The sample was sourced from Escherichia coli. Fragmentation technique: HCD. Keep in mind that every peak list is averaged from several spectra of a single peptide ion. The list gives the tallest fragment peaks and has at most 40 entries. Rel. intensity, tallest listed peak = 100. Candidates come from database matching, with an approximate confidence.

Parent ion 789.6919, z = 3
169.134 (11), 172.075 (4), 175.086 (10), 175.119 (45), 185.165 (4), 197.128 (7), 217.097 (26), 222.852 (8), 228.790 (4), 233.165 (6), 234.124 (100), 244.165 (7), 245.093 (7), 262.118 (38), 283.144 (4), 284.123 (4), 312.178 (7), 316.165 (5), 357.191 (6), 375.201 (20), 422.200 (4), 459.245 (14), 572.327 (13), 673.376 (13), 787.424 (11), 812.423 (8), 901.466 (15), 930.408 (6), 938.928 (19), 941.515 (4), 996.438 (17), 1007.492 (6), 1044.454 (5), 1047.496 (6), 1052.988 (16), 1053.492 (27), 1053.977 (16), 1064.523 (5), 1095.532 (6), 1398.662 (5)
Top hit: N(+0.98)FLDYC(+57.02)REGFYNNTIFHR (0.99)
Molecular formula: C107H147N29O31S
Monoisotopic mass: 2366.0539 Da
Matched intensity: 45%
Bonds covered: 11 of 17
Protein's organism: Escherichia coli
Order taken from the database: N1-F2, Y5-F10
Annotation: 175.119 -> y1+, 1053.492 -> y16++ iso1, 938.928 -> y14++, 996.438 -> y15++, 1052.988 -> y16++, 1053.977 -> y16++ iso2, 901.466 -> y7+, 459.245 -> y3+, 673.376 -> y5+, 572.327 -> y4+, 787.424 -> y6+, 312.178 -> y2+, 245.093 -> b2-H2O+, 930.408 -> y14-NH3++, 1047.496 -> y8-NH3+, 1064.523 -> y8+, 1044.454 -> y16-NH3++